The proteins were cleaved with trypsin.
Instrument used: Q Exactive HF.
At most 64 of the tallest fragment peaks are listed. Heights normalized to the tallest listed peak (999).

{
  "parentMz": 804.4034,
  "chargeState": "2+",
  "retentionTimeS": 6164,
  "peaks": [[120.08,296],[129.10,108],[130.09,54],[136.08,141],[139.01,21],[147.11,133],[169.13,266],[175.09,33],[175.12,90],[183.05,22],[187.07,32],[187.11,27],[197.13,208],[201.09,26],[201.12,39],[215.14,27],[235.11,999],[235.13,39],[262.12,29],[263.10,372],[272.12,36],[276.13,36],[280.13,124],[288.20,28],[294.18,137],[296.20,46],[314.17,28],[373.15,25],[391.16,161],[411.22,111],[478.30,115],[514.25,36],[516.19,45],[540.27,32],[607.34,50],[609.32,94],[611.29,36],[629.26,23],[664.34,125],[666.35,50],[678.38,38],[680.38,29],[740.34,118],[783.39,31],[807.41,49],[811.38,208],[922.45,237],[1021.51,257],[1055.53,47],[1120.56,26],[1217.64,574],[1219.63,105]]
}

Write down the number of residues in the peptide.
It contains 14 residues.

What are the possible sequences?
{"DFQPVVDEAEALFK": "99%"}

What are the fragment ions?
235.11 (a2) | 1217.64 (y11) | 263.10 (b2) | 120.08 (immonium F) | 169.13 (internal PV-CO) | 1021.51 (y9) | 922.45 (y8) | 197.13 (internal PV) | 391.16 (b3) | 294.18 (y2) | 147.11 (y1) | 664.34 (y12-H2O(2+)) | 478.30 (y4) | 411.22 (internal PVVD) | 129.10 (y1-H2O) | 609.32 (y11(2+)) | 130.09 (y1-NH3) | 607.34 (y5) | 807.41 (y7) | 296.20 (internal PVV) | 678.38 (y6) | 272.12 (internal AEA) | 276.13 (internal FQ) | 540.27 (internal PVVDE) | 201.09 (internal EA) | 373.15 (b3-H2O)

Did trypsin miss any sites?
Missed sites: 0.

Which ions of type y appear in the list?
y1, y2, y4, y5, y6, y7, y8, y9 and y11.

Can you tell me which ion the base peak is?
m/z: 235.11 | Ion: a2 | Description: the first 2 residues (DF), charge 1+, minus CO